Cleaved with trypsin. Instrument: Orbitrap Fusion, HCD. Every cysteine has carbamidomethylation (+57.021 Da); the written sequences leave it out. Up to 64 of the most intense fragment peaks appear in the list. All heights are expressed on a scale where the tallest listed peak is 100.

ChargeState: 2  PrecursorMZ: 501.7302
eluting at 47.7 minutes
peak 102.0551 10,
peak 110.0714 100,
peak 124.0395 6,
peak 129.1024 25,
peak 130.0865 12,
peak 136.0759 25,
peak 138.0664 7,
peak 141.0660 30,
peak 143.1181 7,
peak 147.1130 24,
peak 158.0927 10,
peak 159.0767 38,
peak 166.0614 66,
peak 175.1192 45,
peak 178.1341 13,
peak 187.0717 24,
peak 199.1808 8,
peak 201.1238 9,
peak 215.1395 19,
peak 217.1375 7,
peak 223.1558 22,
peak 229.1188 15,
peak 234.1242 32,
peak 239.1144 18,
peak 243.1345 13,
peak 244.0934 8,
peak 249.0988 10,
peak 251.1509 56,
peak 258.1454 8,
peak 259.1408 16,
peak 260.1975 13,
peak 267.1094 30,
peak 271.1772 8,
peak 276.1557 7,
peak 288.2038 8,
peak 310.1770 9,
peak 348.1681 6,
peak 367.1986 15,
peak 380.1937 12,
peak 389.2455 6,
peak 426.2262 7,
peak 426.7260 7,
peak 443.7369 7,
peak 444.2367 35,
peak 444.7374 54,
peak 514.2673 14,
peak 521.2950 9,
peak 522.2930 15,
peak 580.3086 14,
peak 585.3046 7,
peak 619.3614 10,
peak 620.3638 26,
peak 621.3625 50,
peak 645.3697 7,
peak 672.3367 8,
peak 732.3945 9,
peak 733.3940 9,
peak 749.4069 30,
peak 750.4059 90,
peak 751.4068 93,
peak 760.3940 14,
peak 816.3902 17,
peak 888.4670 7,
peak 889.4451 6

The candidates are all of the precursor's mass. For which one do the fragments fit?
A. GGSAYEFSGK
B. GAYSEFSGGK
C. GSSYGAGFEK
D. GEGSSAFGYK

D, i.e. GEGSSAFGYK. Series b and y, matched ions: 1 for A, 1 for B, 2 for C and 9 for D.

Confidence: 99%
Peak annotations: 102.0551 E immonium | 129.1024 y1-H2O | 130.0865 y1-NH3 | 136.0759 Y immonium | 147.1130 y1 | 159.0767 a2 | 187.0717 b2 | 244.0934 b3 | 310.1770 y2 | 367.1986 y3 | 514.2673 y4 | 585.3046 y5 | 672.3367 y6 | 816.3902 y8